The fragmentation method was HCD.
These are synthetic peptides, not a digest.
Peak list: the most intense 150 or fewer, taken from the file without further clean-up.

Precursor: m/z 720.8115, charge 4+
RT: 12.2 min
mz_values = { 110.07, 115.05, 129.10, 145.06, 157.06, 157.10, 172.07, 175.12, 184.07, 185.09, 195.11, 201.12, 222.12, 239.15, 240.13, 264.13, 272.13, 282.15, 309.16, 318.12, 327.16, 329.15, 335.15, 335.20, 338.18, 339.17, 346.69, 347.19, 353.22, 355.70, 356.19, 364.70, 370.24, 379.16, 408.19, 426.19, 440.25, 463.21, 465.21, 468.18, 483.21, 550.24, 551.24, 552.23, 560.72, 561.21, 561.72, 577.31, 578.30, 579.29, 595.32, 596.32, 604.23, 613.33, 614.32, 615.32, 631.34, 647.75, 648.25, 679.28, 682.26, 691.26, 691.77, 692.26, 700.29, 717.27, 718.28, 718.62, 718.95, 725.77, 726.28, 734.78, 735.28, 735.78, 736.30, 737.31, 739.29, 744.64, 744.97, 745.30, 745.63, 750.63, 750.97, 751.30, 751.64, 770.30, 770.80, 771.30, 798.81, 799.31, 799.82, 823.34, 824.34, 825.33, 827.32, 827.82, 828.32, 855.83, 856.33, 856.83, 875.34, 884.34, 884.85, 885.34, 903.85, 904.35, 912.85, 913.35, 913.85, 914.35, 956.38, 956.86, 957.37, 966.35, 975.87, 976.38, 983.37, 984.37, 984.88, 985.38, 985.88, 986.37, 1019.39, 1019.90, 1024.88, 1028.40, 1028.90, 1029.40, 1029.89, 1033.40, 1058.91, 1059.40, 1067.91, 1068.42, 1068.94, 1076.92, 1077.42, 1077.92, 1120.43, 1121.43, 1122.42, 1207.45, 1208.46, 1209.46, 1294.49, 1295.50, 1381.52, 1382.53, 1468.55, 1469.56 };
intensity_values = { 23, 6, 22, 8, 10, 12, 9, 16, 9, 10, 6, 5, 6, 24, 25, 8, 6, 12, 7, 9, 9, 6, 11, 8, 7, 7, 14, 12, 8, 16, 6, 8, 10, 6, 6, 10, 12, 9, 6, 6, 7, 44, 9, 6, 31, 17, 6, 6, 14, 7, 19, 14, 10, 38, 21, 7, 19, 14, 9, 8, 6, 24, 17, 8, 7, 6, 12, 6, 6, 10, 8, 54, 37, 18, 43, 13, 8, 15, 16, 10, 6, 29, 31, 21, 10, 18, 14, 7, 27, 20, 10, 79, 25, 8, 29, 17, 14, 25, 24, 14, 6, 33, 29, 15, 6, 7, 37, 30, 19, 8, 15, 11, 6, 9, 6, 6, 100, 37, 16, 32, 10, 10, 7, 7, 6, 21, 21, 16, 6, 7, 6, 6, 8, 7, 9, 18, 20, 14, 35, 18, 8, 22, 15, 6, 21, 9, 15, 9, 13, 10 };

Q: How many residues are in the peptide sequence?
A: It has 30 residues.

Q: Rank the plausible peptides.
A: QKLSSSPPSGSGGGGGASSSSHC(+57.02)SGESQC(+57.02)R - high, 99%

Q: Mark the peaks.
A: immonium H 110.07, int. GG 115.05, int. SG 145.06, int. SP-CO 157.10, int. GGG 172.07, y1 175.12, int. SP 185.09, int. PP 195.11, int. LS 201.12, b2-H2O 239.15, b2-NH3 240.13, int. SPP-H2O 264.13, int. SPP 282.15, y2-NH3 318.12, y2 335.15, int. PPSG 339.17, b3-NH3 353.22, b7-H2O++ 355.70, b7-H2O++ isotope 356.19, b7++ 364.70, b3 370.24, b4-NH3 440.25, y3 463.21, y4 550.24, y4 isotope 551.24, y9++ 560.72, y10++ 604.23, b6-H2O 613.33, b6 631.34, y11++ 647.75, y11++ isotope 648.25, y5 679.28, y12-H2O++ 682.26, y12++ 691.26, y12++ isotope 691.77, y12++ 2nd isotope 692.26, y23+++ 718.28, y23+++ isotope 718.62, y23+++ 2nd isotope 718.95, y13-H2O++ 725.77, y13++ 734.78, y13++ isotope 735.28, y13++ 2nd isotope 735.78, y6 736.30, y6 isotope 737.31, y24+++ 750.63, y24+++ isotope 750.97, y24+++ 2nd isotope 751.30, y24+++ 3rd isotope 751.64, y14++ 770.30, y14++ isotope 770.80, y14++ 2nd isotope 771.30, y15++ 798.81, y15++ isotope 799.31, y15++ 2nd isotope 799.82, y7 823.34, y7 isotope 824.34, y16++ 827.32, y17++ 855.83, y17++ isotope 856.33, y17++ 2nd isotope 856.83, y18-H2O++ 875.34, y18++ 884.34, y18++ isotope 884.85, y18++ 2nd isotope 885.34, y19-H2O++ 903.85, y19-NH3++ 904.35, y19++ 912.85, y19++ isotope 913.35, y19++ 2nd isotope 913.85, y19++ 3rd isotope 914.35, y8-NH3 966.35, y21-H2O++ 975.87, y21-H2O++ isotope 976.38, y8 983.37, y8 isotope 984.37, y8 2nd isotope 985.38, y22-H2O++ 1019.39, y22-H2O++ isotope 1019.90, y22++ 1028.40, y22++ isotope 1028.90, y22++ 2nd isotope 1029.40, y22++ 3rd isotope 1029.89, y23-H2O++ 1067.91, y23-H2O++ isotope 1068.42, y23++ 1076.92, y23++ isotope 1077.42, y23++ 2nd isotope 1077.92, y9 1120.43, y9 isotope 1121.43, y10 1207.45, y10 isotope 1208.46, y10 2nd isotope 1209.46, y11 1294.49, y11 isotope 1295.50, y12 1381.52, y12 isotope 1382.53, y13 1468.55, y13 isotope 1469.56

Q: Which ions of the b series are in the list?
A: b3, b6 and b7.

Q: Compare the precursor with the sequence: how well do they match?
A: We calculate m/z 720.8112, so the error is +0.4 ppm.